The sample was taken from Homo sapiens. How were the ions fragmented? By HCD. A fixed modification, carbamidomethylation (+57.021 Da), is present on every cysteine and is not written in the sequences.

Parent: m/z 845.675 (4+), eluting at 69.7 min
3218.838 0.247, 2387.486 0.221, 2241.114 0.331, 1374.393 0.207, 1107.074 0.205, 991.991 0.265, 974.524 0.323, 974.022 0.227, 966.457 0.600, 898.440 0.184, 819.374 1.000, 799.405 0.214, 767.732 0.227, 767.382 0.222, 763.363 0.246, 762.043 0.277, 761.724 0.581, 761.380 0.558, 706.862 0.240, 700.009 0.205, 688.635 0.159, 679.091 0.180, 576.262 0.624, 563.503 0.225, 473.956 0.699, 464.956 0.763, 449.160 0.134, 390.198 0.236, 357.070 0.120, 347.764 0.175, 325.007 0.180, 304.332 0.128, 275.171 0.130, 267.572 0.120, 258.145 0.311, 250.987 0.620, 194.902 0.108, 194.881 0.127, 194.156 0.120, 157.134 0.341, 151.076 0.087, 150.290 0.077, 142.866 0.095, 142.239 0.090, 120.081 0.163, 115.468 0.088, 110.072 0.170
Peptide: AIFTGHSAVVEDVAWHLLHESLFGSVADDQK at M+1
Chance of being right: 0.90
Order not fixed by the main ion series: A1-W15, H16-L18, H19-E20, G24-V26, A27-D28, Q30-K31
Fragment assignments:
imm(H) 110.072
imm(F) 120.081
a2 157.134
y2-NH3 258.145
y2 275.171
y3 390.198
y5 576.262
b21 3+ 767.382
y8 819.374
y16 2+ 898.440
y9 966.457
b18 2+ 974.022
b18 2+ M+1 974.524
b20 2+ 1107.074